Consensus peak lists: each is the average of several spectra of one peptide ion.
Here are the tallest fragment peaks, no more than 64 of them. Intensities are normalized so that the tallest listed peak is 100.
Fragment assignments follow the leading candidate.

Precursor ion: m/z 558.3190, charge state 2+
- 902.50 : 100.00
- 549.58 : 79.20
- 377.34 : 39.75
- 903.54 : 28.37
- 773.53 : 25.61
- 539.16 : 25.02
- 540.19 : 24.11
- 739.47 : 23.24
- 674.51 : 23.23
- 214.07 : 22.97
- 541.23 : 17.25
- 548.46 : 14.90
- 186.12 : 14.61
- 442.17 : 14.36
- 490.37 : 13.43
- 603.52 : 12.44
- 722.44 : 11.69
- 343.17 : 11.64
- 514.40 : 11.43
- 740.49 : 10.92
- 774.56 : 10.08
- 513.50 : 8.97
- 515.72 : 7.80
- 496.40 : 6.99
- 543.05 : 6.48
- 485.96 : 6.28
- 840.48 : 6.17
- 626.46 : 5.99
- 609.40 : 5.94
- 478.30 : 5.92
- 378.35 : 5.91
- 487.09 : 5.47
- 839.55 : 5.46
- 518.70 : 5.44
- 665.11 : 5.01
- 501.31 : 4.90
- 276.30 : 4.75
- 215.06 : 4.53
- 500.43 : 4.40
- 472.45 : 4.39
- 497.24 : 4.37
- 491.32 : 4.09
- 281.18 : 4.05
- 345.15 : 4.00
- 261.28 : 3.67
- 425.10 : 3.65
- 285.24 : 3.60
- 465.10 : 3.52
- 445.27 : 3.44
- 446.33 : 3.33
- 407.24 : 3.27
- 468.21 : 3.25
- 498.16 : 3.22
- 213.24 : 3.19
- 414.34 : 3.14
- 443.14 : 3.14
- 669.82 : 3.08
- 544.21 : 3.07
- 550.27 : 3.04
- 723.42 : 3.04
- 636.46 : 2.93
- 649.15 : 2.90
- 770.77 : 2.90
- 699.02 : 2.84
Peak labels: y(2) +EK (276.30) | y(3) +T (377.34) | y(4) +L (490.37) | y(5) +L (603.52) | y(6) +A (674.51) | y(7) +V (773.53) | y(8) +E (902.50) | b(2) +NV (214.07) | b(3) +E (343.17) | b(4) +V (442.17) | b(5) +A (513.50) | b(6) +L (626.46) | b(7) +L (739.47) | b(8) +T (840.48) | b(5)-NH3 (496.40) | b(6)-NH3 (609.40) | b(7)-NH3 (722.44) | a(2) (186.12) | a(4) (414.34) | precursor-H2O++ (549.58) | y(3) isotope (378.35) | b(4) isotope (443.14) | y(4) isotope (491.32) | b(7)-NH3 isotope (723.42) | b(7) isotope (740.49) | y(7) isotope (774.56) | y(8) isotope (903.54)
Candidate: NVEVALLTEK (firm)
Modifications: none
Chemical formula: C49H86N12O17
Bonds covered: 7 of 9

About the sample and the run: The sample derives from Plasmodium falciparum. Fragmentation mode: CID. Fragments were measured at unit resolution, so match them within 0.5 m/z.